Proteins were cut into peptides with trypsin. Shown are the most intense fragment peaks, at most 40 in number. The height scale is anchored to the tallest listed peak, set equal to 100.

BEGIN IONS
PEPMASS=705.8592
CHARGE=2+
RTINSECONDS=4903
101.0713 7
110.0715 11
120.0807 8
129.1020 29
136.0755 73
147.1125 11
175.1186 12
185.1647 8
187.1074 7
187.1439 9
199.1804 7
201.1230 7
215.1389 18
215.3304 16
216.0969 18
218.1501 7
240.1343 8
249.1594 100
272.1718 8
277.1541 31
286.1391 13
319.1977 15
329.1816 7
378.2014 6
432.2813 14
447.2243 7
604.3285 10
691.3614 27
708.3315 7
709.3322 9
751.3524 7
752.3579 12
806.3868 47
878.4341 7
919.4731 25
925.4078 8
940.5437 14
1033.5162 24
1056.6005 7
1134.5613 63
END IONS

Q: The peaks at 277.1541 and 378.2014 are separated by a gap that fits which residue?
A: The residue matching the gap of 101.0473 is threonine (T), residue mass 101.0477.

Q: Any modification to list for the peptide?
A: Negative.

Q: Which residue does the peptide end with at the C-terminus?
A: The residue is lysine (K).

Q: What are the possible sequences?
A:
1. YITNLDSGDITAK (near certain)

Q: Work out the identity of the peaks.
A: y1 = 147.1125, y2 = 218.1501, y3 = 319.1977, y4 = 432.2813, y6 = 604.3285, y7 = 691.3614, y8 = 806.3868, y9 = 919.4731, y10 = 1033.5162, y11 = 1134.5613, b2 = 277.1541, b3 = 378.2014, y1-H2O = 129.1020, y2-NH3 = 201.1230, a2 = 249.1594, internal IT-CO = 187.1439, internal IT = 215.1389, internal TN = 216.0969, internal GDI = 286.1391, internal ITN = 329.1816, Y immonium = 136.0755

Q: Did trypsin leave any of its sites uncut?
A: The peptide contains none.

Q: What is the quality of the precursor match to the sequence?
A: Compared with the calculated m/z (705.8592), the error amounts to 0.0 ppm.

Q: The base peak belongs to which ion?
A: The ion observed at m/z 249.1594 is a2. It represents the first 2 residues (YI), charge 1+, minus CO.